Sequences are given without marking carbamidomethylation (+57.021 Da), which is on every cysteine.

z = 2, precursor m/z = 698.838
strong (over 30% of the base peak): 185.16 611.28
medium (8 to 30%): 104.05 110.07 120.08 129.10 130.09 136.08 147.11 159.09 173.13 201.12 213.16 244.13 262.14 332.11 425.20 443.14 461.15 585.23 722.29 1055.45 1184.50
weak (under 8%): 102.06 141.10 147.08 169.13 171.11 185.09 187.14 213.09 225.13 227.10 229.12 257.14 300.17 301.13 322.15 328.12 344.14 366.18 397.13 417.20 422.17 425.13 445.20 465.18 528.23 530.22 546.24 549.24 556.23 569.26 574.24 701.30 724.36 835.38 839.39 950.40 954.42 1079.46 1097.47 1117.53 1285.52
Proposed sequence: LVETDDIWYDK
Reliability: 0.99
Next best: nothing close
Explained intensity: 65%
Protein match: Lipoprotein (TPE_1955, S6A8U3)
Position in protein: 322-332
Annotation: 185.16 is a2 | 611.28 is y4 | 213.16 is b2 | 262.14 is y2 | 425.20 is y3 | 244.13 is y2-H2O | 129.10 is y1-H2O | 147.11 is y1 | 332.11 is int. TDD | 1184.50 is y9 | 461.15 is int. ETDD | 159.09 is imm(W) | 136.08 is imm(Y) | 130.09 is y1-NH3 | 201.12 is int. VE-CO | 1055.45 is y8 | 724.36 is y5 | 229.12 is int. VE | 102.06 is imm(E) | 300.17 is int. IW | 839.39 is y6 | 1117.53 is b9-H2O | 954.42 is y7 | 465.18 is int. WYD | 528.23 is y8^2 | 530.22 is int. DDIW | 344.14 is int. DDI | 445.20 is int. VETD
Likely co-fragmented peptide: LGMFDLHYCDK, 2+, precursor 699.81. Ions: 171.11 is b2 | 422.17 is y3 | 585.23 is y4 | 722.29 is y5 | 835.38 is y6 | 950.40 is y7 | 1097.47 is y8 | 1285.52 is y10

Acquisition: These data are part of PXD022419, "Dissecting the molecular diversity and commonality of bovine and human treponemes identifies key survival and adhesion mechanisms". Sample conditions: organism: Treponema pedis; material: cell pellet. The digest was prepared with trypsin. Mass spectrometer: Q Exactive.